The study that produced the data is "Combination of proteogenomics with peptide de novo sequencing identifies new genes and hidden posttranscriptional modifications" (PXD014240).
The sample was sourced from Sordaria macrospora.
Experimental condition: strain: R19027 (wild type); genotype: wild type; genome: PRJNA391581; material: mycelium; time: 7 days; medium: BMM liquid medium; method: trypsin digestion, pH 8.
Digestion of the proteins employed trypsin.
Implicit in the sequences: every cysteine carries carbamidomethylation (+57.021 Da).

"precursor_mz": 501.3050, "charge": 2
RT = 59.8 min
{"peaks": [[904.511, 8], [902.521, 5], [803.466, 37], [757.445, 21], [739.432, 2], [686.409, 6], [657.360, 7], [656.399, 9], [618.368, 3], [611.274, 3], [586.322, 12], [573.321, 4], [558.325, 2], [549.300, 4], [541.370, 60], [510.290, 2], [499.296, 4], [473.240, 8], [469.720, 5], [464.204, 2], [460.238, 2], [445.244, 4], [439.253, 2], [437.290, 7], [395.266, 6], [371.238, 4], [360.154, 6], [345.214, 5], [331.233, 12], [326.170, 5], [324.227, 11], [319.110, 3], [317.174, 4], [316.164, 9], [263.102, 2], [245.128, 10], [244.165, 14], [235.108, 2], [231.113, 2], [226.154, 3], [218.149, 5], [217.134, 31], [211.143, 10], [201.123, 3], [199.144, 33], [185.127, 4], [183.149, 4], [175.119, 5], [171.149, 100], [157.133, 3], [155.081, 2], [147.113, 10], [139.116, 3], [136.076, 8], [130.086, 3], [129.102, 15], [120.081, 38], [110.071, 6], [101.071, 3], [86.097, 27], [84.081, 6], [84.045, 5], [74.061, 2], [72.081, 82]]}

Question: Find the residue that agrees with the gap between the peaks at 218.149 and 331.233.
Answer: Peak-to-peak difference 113.084; matches leucine or isoleucine (L/I), residue mass 113.084.

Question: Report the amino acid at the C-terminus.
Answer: Lysine, symbol K.

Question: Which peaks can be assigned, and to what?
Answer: imm. V at 72.081 | imm. K-NH3 at 84.081 | imm. L/I at 86.097 | imm. F at 120.081 | y1-H2O+ at 129.102 | y1-NH3+ at 130.086 | y1+ at 147.113 | internal-LA-CO at 157.133 | a2+ at 171.149 | internal-PL-CO at 183.149 | internal-LA at 185.127 | b2+ at 199.144 | y2-NH3+ at 201.123 | internal-PL at 211.143 | y2+ at 218.149 | internal-FD-CO at 235.108 | internal-FD at 263.102 | internal-PLL at 324.227 | internal-DPL at 326.170 | y3+ at 331.233 | internal-FDP at 360.154 | internal-PLLA at 395.266 | internal-DPLL at 439.253 | internal-FDPL at 473.240 | y5+ at 541.370 | y6+ at 656.399 | y7+ at 803.466

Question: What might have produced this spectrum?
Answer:
* VVFDPLLAK (99%)

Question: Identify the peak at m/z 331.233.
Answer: The signal at m/z 331.233 is annotated y3+: the last 3 residues (LAK), charge 1+.

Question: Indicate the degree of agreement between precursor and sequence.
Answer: Expected m/z 501.3051; deviation -0.3 ppm.